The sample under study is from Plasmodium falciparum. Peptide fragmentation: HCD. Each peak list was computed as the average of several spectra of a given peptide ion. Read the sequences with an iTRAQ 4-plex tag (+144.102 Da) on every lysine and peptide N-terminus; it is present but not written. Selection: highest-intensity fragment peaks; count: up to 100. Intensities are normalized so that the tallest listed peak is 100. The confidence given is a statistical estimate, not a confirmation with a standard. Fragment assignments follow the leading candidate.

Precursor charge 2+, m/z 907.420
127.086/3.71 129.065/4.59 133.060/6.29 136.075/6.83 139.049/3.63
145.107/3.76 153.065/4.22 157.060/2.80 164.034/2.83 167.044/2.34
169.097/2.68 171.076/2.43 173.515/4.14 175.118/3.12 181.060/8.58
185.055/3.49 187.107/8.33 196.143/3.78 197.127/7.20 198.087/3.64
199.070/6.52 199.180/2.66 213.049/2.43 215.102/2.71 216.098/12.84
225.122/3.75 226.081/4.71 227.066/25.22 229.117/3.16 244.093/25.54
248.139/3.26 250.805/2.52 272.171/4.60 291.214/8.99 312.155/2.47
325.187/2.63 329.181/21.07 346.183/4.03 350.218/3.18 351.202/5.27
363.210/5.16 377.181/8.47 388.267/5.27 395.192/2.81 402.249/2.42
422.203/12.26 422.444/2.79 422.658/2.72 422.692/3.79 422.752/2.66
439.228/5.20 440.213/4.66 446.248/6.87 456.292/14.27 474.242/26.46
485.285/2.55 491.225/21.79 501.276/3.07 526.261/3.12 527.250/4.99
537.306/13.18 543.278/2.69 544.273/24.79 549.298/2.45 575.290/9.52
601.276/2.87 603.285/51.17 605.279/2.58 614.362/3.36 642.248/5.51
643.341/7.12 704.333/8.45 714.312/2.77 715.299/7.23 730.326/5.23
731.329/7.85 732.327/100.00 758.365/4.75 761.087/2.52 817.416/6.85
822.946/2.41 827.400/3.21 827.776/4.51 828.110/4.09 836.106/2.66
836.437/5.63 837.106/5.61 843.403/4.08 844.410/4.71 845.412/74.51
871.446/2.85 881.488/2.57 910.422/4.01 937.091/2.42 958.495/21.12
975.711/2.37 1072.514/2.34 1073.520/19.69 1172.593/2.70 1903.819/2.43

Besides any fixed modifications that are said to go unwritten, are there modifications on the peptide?
Yes, record phosphorylation on T13.

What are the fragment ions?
{"732.327": "b5", "845.412": "b6", "603.285": "b4", "474.242": "b3", "544.273": "y5-98", "958.495": "b7", "329.181": "y3-98", "1073.520": "b8", "216.098": "y2-98", "575.290": "a4", "704.333": "a5", "187.107": "int VS", "715.299": "b5-17", "643.341": "y6-98", "446.248": "a3", "817.416": "a6", "133.060": "y1", "642.248": "y5", "758.365": "y7-98", "346.183": "b2", "145.107": "cleaved tag", "827.400": "b6-18", "229.117": "int ID", "871.446": "y8-98", "714.312": "b5-18", "215.102": "int DV", "1172.593": "b9", "169.097": "int VS-18"}

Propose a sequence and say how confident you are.
SNQEEIIDVSQIT(+79.97)N - secure

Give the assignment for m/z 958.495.
At m/z 958.495 the ion is b7, which denotes the first 7 residues (SNQEEII), charge 1+.